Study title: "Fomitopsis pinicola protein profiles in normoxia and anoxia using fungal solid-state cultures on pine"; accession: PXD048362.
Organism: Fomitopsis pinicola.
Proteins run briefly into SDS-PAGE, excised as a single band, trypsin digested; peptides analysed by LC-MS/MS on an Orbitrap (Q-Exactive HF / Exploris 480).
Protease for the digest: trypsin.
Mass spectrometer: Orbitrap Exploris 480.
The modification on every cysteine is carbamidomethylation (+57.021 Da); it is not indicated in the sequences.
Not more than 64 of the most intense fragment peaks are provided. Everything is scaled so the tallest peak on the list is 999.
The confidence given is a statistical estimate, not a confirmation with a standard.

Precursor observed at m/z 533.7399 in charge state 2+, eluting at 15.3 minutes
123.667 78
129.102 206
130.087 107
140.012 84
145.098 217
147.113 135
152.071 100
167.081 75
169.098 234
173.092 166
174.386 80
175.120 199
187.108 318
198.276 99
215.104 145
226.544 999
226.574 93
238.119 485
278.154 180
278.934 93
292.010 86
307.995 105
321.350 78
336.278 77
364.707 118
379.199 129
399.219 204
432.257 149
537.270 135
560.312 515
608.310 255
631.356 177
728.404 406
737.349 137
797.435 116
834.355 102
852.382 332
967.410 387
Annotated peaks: 129.102: y1-18, 130.087: y1-17, 147.113: y1, 187.108: a2, 215.104: b2, 278.154: y2, 379.199: y3, 537.270: y5, 608.310: y6, 737.349: y7, 834.355: y8-18, 852.382: y8, 967.410: y9
Top hit: VDDEASATMK, 99%
Mods: none | Formula: C42H71N11O19S | Calculated mass: 1065.4648 Da | Error: +0.4 ppm | Share of listed intensity explained: 34% | Cleavages seen: 8 of 9 | Neutral mass: 1065.465 Da | Stretches of unproven order: S6-A7